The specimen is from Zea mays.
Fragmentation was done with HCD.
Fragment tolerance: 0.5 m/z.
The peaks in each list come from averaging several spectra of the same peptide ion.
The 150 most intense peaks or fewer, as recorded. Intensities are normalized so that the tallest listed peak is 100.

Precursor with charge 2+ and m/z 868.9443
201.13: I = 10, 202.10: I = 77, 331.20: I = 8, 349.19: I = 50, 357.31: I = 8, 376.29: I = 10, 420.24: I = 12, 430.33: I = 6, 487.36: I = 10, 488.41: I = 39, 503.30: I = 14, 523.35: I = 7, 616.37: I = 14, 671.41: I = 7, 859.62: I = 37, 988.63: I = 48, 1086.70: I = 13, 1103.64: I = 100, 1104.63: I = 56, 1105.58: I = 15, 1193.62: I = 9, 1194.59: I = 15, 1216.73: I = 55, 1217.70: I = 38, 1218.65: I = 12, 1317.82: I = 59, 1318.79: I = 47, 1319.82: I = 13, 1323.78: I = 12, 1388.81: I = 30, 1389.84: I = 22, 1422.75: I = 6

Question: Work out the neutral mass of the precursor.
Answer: First m/z − 1.00728, then × 2: 1735.874 Da.

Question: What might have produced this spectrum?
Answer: SNFATLDENTGVIISR, very high

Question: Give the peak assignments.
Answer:
| m/z | ion |
|---|---|
| 1103.64 | y10 |
| 202.10 | b2 |
| 1317.82 | y12 |
| 1104.63 | y10 isotope |
| 1216.73 | y11 |
| 349.19 | b3 |
| 988.63 | y9 |
| 1318.79 | y12 isotope |
| 488.41 | y4 |
| 1217.70 | y11 isotope |
| 859.62 | y8 |
| 1388.81 | y13 |
| 1389.84 | y13 isotope |
| 503.30 | b5-H2O |
| 616.37 | b6-H2O |
| 1086.70 | y10-NH3 |
| 420.24 | b4 |
| 331.20 | b3-H2O |
| 357.31 | y3-H2O |
| 430.33 | y8++ |

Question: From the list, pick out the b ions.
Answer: b2, b3 and b4.

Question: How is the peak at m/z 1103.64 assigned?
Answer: Assignment for m/z 1103.64: y10, i.e. the last 10 residues (DENTGVIISR), charge 1+.

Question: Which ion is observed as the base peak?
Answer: The identity of the m/z 1103.64 peak is y10: the last 10 residues (DENTGVIISR), charge 1+.

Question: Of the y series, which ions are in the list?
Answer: y4, y8, y9, y10, y11, y12 and y13.